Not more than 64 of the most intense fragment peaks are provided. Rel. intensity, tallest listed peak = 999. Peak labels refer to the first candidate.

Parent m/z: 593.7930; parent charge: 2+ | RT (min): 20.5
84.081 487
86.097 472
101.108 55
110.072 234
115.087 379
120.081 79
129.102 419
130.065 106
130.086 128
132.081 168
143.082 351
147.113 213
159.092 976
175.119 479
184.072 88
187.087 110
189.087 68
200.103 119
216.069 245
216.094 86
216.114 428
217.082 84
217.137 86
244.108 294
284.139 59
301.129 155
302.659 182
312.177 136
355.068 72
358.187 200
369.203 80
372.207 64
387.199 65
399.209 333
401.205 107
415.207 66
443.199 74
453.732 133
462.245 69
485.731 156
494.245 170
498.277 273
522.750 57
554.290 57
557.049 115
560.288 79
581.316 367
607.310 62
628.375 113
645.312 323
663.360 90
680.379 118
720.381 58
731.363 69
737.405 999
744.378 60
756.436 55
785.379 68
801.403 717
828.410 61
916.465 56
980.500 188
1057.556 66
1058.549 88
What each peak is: y1 +R at 175.119, y2 +H at 312.177, y3 +S at 399.209, y4 +V at 498.277, y5 +M[Oxidation] at 645.312, y6 +V at 744.378, y7 +G at 801.403, y7²⁺ at 401.205, y8²⁺ +W at 494.245, y9²⁺ +G at 522.750, b2 +AA at 143.082, b3 +G at 200.103, b5 +WG at 443.199, y5-CH4SO at 581.316, y6-CH4SO at 680.379, y7-CH4SO at 737.405, y7-CH4SO²⁺ at 369.203, y8-CH4SO²⁺ at 462.245, y8-NH3²⁺ at 485.731, y9-CH4SO at 980.500, a2 at 115.087, a5 at 415.207, internal GWG at 301.129, Imm-H at 110.072, Imm-W at 159.092
Rank 1: AAGWGVM[Oxidation]VSHR
Assignment confidence: very strong
Modified residues: oxidation on M7
Molecular formula: C51H79N17O14S
Calculated monoisotopic mass: 1185.5713 Da
Error: +0.1 ppm
Share of listed intensity explained: 56%
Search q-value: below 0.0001
Measured neutral mass: 1185.571 Da

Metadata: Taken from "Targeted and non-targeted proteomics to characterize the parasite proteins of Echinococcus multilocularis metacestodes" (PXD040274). Source species: Echinococcus multilocularis. Sample details: material: metacestode vesicle tissue; method: nanoLC C18, Q Exactive, data-dependent label-free. enzyme=trypsin. Fragmentation method: HCD.